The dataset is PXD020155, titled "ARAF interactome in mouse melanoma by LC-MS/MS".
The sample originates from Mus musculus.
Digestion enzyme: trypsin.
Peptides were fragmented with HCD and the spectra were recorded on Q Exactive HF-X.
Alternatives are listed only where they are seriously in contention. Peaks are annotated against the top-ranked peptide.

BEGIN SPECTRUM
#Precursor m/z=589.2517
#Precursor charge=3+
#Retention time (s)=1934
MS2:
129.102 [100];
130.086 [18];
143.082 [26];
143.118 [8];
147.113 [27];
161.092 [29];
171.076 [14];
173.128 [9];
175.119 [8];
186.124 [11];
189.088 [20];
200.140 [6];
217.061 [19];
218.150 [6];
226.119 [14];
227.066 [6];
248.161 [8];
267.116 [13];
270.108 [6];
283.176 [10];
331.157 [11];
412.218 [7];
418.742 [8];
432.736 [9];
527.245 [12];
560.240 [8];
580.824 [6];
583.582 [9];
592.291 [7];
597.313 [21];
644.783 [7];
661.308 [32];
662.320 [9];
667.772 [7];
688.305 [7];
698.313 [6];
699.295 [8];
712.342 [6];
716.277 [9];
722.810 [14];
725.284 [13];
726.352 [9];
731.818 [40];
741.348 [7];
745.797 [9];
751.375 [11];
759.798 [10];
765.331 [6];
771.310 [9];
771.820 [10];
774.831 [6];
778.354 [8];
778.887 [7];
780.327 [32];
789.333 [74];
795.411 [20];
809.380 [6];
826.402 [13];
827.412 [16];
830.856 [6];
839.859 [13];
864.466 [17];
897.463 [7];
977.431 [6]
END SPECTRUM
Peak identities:
147.113  y1 +K
248.161  y2 +T
644.783  y12++
688.305  y13++ +S
731.818  y14++ +S
789.333  y15++ +D
839.859  y16++ +T
560.240  y16+++
189.088  b2 +ST
129.102  y1-H2O
130.086  y1-NH3
722.810  y14-H2O++
780.327  y15-H2O++
830.856  y16-H2O++
171.076  b2-H2O
161.092  a2
583.582  precursor-NH3+++
Rank 1: STDSSSSVSGSLQQETK, carrying a calcium ion in place of two protons (+37.947 Da) at an undetermined site
Estimated confidence: 40%
Not ruled out: none of these (60%)
Observed mass: 1764.733 Da